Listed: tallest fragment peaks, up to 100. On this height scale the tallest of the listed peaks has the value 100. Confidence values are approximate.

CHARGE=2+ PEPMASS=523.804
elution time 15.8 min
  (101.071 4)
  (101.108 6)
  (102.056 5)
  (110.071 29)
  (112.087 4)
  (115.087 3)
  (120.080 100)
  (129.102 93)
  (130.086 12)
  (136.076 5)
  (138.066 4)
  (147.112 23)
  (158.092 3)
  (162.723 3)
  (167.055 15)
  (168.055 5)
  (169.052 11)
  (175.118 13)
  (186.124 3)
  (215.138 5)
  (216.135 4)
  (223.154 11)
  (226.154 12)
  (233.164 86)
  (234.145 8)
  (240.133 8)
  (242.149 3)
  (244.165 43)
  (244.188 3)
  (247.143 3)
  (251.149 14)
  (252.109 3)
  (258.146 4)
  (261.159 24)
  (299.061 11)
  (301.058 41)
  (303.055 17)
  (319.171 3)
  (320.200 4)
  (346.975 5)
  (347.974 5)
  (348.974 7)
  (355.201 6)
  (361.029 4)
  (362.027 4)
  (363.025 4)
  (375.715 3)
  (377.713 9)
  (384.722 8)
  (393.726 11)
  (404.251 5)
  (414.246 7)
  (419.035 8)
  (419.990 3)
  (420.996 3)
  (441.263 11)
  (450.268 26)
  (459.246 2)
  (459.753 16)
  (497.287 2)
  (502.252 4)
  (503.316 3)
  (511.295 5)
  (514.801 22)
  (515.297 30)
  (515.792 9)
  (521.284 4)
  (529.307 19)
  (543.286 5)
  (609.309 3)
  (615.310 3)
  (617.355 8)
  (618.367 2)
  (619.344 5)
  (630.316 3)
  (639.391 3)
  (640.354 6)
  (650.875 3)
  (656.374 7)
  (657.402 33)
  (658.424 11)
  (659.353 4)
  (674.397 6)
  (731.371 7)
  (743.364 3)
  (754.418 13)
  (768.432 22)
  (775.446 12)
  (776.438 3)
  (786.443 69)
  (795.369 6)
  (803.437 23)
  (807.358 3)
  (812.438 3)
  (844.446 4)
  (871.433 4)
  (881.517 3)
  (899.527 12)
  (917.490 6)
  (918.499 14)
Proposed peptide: FLEKREPK, 99%
Formula: C48H79N13O13
Theoretical neutral mass: 1045.5920 Da
Intensity explained: 60%
Bonds covered: 7 of 7
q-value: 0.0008
Measured neutral mass: 1045.593 Da
Stretches of unproven order: none
Assignments:
  147.112 y1
  244.165 y2
  529.307 y4
  657.402 y5
  786.443 y6
  393.726 y6(2+)
  899.527 y7
  450.268 y7(2+)
  261.159 b2
  674.397 b5
  803.437 b6
  129.102 y1-H2O
  130.086 y1-NH3
  226.154 y2-H2O
  511.295 y4-H2O
  639.391 y5-H2O
  320.200 y5-H2O(2+)
  768.432 y6-H2O
  384.722 y6-H2O(2+)
  881.517 y7-H2O
  441.263 y7-H2O(2+)
  233.164 a2
  775.446 a6
  514.801 parent-H2O(2+)
  240.133 internal EK-H2O
  258.146 internal EK
  414.246 internal EKR
  543.286 internal EKRE
  101.108 immonium K
  102.056 immonium E
  112.087 immonium R-NH3
  120.080 immonium F

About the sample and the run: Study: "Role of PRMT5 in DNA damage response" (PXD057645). Material from Homo sapiens was analysed. Digestion of the proteins employed trypsin. Peptides were fragmented with HCD and the spectra were recorded on Orbitrap Exploris 240.